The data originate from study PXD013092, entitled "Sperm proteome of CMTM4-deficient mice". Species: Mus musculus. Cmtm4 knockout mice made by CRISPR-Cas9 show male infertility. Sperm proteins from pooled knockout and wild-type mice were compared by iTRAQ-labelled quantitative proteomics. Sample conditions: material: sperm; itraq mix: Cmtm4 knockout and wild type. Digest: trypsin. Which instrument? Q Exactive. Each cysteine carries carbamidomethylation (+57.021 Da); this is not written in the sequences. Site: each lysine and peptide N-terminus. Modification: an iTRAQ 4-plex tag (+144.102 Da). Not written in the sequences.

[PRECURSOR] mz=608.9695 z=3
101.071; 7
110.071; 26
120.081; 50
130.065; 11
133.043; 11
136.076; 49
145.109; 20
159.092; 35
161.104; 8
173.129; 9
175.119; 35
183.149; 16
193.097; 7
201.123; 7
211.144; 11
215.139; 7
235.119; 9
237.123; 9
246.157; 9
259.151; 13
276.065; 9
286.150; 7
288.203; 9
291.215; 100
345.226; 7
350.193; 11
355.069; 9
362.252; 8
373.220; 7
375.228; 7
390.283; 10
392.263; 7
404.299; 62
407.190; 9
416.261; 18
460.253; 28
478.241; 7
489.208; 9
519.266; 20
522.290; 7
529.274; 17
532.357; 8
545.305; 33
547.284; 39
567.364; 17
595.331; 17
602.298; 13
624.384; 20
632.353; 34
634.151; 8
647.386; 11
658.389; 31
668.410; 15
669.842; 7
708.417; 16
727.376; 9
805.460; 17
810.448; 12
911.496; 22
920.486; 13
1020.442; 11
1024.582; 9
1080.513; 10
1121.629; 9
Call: TVDSPTCDFLELQR, 99%
Modified residues: only the fixed ones; Elemental formula: C75[13C]3H125N20[15N]O27S; Precursor error: +1.2 ppm; Protein: Cell cycle and apoptosis regulator protein 2 (Ccar2, Q8VDP4); Measured neutral mass: 1823.887 Da; Order not fixed by the main ion series: P5-T6, L12-Q13
Annotated peaks: 120.081 -> F immonium, 547.284 -> b4, 175.119 -> y1, 545.305 -> y4, 658.389 -> y5, 460.253 -> b3, 145.109 -> intact tag, 416.261 -> y3, 805.460 -> y6, 529.274 -> b4-H2O, 920.486 -> y7, 133.043 -> C(cam) immonium, 1020.442 -> b8, 1080.513 -> y8, 727.376 -> b6-H2O, 246.157 -> b1, 345.226 -> b2, 101.071 -> Q immonium, 286.150 -> y2-NH3